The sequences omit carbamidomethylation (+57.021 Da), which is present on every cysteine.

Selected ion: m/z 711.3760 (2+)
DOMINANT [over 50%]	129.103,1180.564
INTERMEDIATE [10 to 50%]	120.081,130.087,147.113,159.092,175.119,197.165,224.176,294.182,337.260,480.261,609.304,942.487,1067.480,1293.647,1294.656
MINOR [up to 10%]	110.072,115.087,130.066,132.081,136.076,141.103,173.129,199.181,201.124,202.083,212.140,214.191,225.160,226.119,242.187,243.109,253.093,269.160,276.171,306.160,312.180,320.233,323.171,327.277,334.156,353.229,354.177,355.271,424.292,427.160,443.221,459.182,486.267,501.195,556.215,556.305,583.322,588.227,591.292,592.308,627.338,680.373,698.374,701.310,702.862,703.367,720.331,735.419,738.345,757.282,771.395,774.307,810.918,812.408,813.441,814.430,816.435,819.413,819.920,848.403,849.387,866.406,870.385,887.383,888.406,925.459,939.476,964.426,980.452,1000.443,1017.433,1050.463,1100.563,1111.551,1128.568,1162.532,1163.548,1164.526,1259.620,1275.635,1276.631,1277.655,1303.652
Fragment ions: 129.103 y1-H2O | 1180.564 y9 | 1067.480 y8 | 480.261 y3 | 294.182 y2 | 1294.656 y10 isotope | 1293.647 y10 | 147.113 y1 | 609.304 y4 | 120.081 F immonium | 159.092 W immonium | 224.176 b2-H2O | 337.260 b3-H2O | 942.487 b8 | 130.087 y1-NH3 | 980.452 y7 | 355.271 b3 | 1128.568 b9 | 738.345 y5 | 242.187 b2 | 327.277 a3 | 591.292 y4-H2O | 1050.463 y8-NH3 | 1276.631 y10-NH3 | 703.367 p-NH3++ isotope | 225.160 b2-NH3 | 866.406 y6 | 1163.548 y9-NH3 | 201.124 internal-LS | 306.160 internal-WF-CO | 1275.635 b10 | 202.083 internal-SN | 813.441 b7 | 243.109 internal-NQ | 702.862 p-NH3++ | 214.191 a2 | 848.403 y6-H2O | 276.171 y2-H2O | 173.129 internal-LS-CO | 424.292 b4-H2O | 334.156 internal-WF | 459.182 internal-SNQE | 720.331 y5-H2O | 501.195 internal-NQEE | 1111.551 b9-NH3 | 925.459 b8-NH3
Rank 1: KILSNQEEWFK
Certainty: 0.99
Modified residues: none
Elemental formula: C66H100N16O19
Calculated mass: 1420.7351 Da
Precursor error: +1.7 ppm
Protein match: GRB2-related adapter protein 2 (GRAP2, O75791)
Neutral mass: 1420.737 Da
Order not shown by the fragments: none

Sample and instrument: Sample species: Homo sapiens. Ion dissociation was performed by HCD.